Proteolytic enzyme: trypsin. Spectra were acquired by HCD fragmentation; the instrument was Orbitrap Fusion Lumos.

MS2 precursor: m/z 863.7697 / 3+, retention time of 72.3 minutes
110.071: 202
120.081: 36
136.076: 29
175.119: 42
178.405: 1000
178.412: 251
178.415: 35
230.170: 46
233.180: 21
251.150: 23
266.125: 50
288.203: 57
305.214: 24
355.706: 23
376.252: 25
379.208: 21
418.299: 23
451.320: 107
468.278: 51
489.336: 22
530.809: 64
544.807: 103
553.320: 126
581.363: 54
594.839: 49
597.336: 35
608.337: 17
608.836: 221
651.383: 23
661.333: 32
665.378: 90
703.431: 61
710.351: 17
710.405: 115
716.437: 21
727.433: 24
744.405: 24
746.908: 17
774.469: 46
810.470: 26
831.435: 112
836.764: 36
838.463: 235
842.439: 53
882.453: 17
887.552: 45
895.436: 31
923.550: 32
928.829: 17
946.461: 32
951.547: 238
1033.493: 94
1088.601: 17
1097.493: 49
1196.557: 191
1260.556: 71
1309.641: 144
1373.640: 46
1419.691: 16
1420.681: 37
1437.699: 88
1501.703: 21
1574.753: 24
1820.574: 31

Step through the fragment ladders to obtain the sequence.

The uncharged mass of the precursor at m/z 863.7697 (3+) is 2588.287 Da.

Starting from water plus a proton (19.018), the y series reads from the C-terminus:
y1 175.119: +156.101 = R
y2 288.203: +113.084 = L/I
y(n) 661.333: +373.130 = an open gap
y(n) 895.436: +234.103 = a mass that would fit A + Y, or F + S, or H + P
y(n) 1097.493: +202.057 = a mass that would fit D + S
y(n) 1260.556: +163.063 = Y
y(n) 1373.640: +113.084 = L/I
y(n) 1501.703: +128.063 = Q
Mass difference, last y ion to MH+: 1087.59 = an open gap

Reading the b ions from the N-terminus, with a proton (1.007) as the start:
b1 468.278: +467.271 = Y with the terminal +304.21
b2 581.363: +113.085 = L/I
b3 710.405: +129.042 = E
b4 838.463: +128.058 = Q
b5 951.547: +113.084 = L/I
b6 1088.601: +137.054 = H

The steps fix [TMTpro]-YLEQLHQLY[202.057][234.103][373.130]LR, where a mass stands for residues that they leave open. I and L are not distinguished.

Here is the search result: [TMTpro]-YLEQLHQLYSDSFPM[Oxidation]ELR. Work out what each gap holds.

202.057: SD, 202.059 by calculation
234.103: SF, 234.100 by calculation
373.130: PM[Oxidation]E, 373.131 by calculation
The whole peptide comes to 2588.291 Da, against 2588.287 measured.

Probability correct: 0.99
Labelled peaks: 951.547: b5; 838.463: b4; 608.836: b7++; 110.071: immonium H; 1196.557: y10-CH4SO; 1309.641: y11-CH4SO; 710.405: b3; 831.435: y7-CH4SO; 544.807: b6++; 1033.493: y9-CH4SO; 665.378: b8++; 1437.699: y12-CH4SO; 1260.556: y10; 288.203: y2; 581.363: b2; 842.439: p-CH4SO+++; 468.278: b1; 1097.493: y9; 1373.640: y11; 175.119: y1; 120.081: immonium F; 597.336: y5-CH4SO; 661.333: y5; 923.550: a5; 946.461: y8-CH4SO; 895.436: y7; 136.076: immonium Y; 810.470: a4; 744.405: y6-CH4SO; 305.214: tag ion; 1574.753: y13-CH4SO; 1501.703: y12; 379.208: internal-QLH; 882.453: b12-H2O++; 746.908: b9++; 1088.601: b6